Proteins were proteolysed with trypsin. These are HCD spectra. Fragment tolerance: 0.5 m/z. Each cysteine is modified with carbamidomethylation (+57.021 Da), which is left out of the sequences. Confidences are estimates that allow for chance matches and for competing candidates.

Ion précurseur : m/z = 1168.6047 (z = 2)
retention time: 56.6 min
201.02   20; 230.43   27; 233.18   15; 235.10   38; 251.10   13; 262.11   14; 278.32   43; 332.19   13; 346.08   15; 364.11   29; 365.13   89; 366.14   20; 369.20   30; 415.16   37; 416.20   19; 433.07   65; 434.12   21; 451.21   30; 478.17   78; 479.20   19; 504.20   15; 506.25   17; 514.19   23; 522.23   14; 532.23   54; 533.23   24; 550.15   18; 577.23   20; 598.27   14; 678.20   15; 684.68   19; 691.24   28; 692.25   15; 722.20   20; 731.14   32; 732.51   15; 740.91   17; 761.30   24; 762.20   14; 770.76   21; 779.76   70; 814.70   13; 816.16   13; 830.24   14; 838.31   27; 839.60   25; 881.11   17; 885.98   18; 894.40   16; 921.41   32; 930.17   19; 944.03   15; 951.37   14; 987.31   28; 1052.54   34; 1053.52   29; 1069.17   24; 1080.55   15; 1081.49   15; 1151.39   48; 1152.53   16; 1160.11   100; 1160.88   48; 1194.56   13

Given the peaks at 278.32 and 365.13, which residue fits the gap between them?
The spacing of 86.81 matches serine (S), whose residue mass is 87.03.

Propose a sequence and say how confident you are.
1. EAYSVQTPHTAVTLFNVLSMK 99%

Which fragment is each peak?
278.32  y_2
365.13  y_3
478.17  y_4
577.23  y_5
691.24  y_6
838.31  y_7
951.37  y_8
1052.54  y_9
1151.39  y_10
731.14  y_13^2+
779.76  y_14^2+
201.02  b_2
364.11  b_3
451.21  b_4
550.15  b_5
678.20  b_6
346.08  b_3-18
433.07  b_4-18
532.23  b_5-18
761.30  b_7-18
522.23  a_5
366.14  y_3 13C
434.12  b_4-18 13C
479.20  y_4 13C
533.23  b_5-18 13C
692.25  y_6 13C
1053.52  y_9 13C
1152.53  y_10 13C

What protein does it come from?
Uncharacterized protein YqjN (yqjN, P54551), residues 283 to 303.

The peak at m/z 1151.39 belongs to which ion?
Ion: y_10. m/z: 1151.39. Corresponds to the last 10 residues (VTLFNVLSMK), charge 1+.

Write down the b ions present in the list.
b2, b3, b4, b5 and b6.